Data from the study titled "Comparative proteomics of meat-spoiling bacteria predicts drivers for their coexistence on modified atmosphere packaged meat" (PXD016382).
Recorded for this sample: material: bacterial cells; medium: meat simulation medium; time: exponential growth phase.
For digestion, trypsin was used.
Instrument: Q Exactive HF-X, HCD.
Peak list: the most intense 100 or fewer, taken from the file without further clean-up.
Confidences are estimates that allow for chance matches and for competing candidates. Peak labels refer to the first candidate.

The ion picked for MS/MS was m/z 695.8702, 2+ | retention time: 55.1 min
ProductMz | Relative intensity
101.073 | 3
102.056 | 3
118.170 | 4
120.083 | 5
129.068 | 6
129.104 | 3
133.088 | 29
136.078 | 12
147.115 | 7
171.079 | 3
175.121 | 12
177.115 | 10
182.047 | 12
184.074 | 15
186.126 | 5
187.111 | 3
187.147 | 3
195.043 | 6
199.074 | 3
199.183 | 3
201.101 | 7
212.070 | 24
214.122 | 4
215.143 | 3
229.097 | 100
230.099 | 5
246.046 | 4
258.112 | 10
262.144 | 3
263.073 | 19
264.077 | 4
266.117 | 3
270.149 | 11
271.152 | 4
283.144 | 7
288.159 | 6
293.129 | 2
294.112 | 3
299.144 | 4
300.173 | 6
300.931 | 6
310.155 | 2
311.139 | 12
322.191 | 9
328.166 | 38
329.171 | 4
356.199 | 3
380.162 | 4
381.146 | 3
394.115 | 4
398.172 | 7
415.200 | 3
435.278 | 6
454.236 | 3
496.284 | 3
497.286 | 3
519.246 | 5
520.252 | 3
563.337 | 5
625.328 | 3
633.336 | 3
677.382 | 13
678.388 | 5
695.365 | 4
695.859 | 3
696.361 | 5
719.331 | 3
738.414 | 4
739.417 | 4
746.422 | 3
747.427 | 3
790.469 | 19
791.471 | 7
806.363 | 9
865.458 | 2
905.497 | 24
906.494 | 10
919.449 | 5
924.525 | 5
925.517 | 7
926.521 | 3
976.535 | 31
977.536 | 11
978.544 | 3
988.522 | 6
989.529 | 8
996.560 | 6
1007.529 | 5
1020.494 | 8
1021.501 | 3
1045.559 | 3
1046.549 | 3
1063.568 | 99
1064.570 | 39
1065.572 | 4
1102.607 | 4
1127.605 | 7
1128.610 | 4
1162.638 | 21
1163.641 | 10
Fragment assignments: 175.121 (y1) | 322.191 (y2) | 435.278 (y3) | 563.337 (y4) | 677.382 (y5) | 790.469 (y6) | 905.497 (y7) | 976.535 (y8) | 1063.568 (y9) | 1162.638 (y10) | 229.097 (b2) | 328.166 (b3) | 415.200 (b4) | 1045.559 (y9-H2O) | 1046.549 (y9-NH3) | 212.070 (b2-NH3) | 310.155 (b3-H2O) | 311.139 (b3-NH3) | 398.172 (b4-NH3) | 201.101 (a2) | 300.173 (a3) | 186.126 (int(NV-CO)) | 187.111 (int(VS)) | 214.122 (int(NV)) | 356.199 (int(LNQ)) | 101.073 (Imm-Q) | 120.083 (Imm-F) | 230.099 (b2 13C) | 329.171 (b3 13C) | 678.388 (y5 13C) | 791.471 (y6 13C) | 906.494 (y7 13C) | 977.536 (y8 13C) | 978.544 (y8 13C2) | 1064.570 (y9 13C) | 1065.572 (y9 13C2) | 1163.641 (y10 13C)
Candidate: NNVSADLNQLFR 99%
Chemical formula: C59H95N19O20 | Theoretical neutral mass: 1389.7001 Da | Precursor error: +18.5 ppm | Cleavages seen: 10 of 11 | Observed mass: 1389.726 Da
Probably co-isolated: DM(ox)MASVLETTFK, 2+, precursor 694.84. Ions: 147.115 (y1) | 263.073 (b2) | 394.115 (b3) | 496.284 (y4) | 625.328 (y5) | 738.414 (y6)